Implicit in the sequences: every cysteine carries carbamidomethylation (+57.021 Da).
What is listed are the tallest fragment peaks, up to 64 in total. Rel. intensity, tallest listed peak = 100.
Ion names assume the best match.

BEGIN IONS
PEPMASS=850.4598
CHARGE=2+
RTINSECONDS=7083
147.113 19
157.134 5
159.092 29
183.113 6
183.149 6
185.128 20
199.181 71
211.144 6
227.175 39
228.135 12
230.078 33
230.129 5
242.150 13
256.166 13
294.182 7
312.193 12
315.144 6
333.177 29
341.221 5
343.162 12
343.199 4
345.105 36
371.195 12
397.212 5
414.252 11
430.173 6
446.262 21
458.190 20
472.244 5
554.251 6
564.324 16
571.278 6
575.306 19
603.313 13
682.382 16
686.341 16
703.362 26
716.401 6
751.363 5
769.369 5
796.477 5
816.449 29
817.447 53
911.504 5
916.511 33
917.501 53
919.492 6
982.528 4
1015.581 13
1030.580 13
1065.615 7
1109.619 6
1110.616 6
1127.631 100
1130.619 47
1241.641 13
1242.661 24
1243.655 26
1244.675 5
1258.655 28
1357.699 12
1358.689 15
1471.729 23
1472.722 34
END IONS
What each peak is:
ion	m/z
y7	817.447
y10	1130.619
y8	916.511
W immonium	159.092
y11	1258.655
b2	185.128
y1	147.113
y5	603.313
y11-NH3	1241.641
b3	256.166
y9	1015.581
internal-IQE	371.195
internal-QDV	343.162
internal-WQD	430.173
y6	716.401
a2	157.134
internal-TIQE	472.244
internal-TIQ	343.199
Plausible peptides:
- LAAWQDVVTIQEQAK	very likely
Modified residues: none
Precursor mass error: +6.4 ppm
Matched intensity: 29%
Bond coverage: 10 of 14
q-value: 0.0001
From protein: Outer membrane protein (B9G79_04065, A0A1Z3ND76)
Residues: 173-187
Organism: Bdellovibrio bacteriovorus
Stretches of unproven order: L1-A2, Q11-A14

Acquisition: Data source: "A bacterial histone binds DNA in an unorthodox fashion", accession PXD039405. Experimental condition: organism: Bdellovibrio bacteriovorus; material: cells; extract: whole cell extract; method: Q Exactive, HCD, 120 min gradient. The protease here was trypsin. Method used for fragmentation: HCD.